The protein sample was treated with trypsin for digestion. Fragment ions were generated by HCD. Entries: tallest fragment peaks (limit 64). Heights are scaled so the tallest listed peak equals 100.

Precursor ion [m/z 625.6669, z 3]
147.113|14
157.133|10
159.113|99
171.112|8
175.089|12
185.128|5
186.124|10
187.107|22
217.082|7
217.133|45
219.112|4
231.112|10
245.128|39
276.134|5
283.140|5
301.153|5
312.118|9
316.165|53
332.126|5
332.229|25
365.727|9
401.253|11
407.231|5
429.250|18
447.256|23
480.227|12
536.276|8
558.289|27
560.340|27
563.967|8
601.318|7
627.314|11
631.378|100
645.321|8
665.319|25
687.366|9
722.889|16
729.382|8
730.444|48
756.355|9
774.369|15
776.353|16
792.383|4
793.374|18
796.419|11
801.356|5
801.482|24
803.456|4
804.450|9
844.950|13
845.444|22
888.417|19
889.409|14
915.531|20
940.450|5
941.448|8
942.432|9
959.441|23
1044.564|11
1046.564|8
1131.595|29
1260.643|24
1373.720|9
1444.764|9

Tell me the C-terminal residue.
Lysine, K.

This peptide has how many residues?
18 amino acid residues.

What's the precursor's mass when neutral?
Multiplying (m/z − 1.00728) by 3 gives a neutral mass of 1873.979 Da.

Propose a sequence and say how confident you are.
SVPFALESENAVALN[+0.9840]GKK
Conf.: 99%
Alternatives: none found

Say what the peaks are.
{"y6": 631.38, "a2": 159.11, "int PFA": 316.17, "y7": 730.44, "int PF-28": 217.13, "int PF": 245.13, "y11": 1131.60, "y5": 560.34, "int PFALE": 558.29, "y3": 332.23, "y12": 1260.64, "y8": 801.48, "y4": 447.26, "b2": 187.11, "y16^2+i": 845.44, "y9": 915.53, "int PFAL": 429.25, "y14^2": 722.89, "y1": 147.11, "y16^2": 844.95, "y10": 1044.56, "y15^2": 796.42, "int AL-28": 157.13, "int GK": 186.12, "y14": 1444.76, "y13^2": 687.37, "y13": 1373.72, "y7^2": 365.73, "int PFALES": 645.32, "int AV": 171.11, "int ES": 217.08, "int AL": 185.13, "int N[+0.9840]GK": 301.15, "int FA": 219.11}

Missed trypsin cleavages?
1, on the C-terminal side of K17.

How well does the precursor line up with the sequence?
The deviation from the calculated m/z of 625.6668 is +0.2 ppm.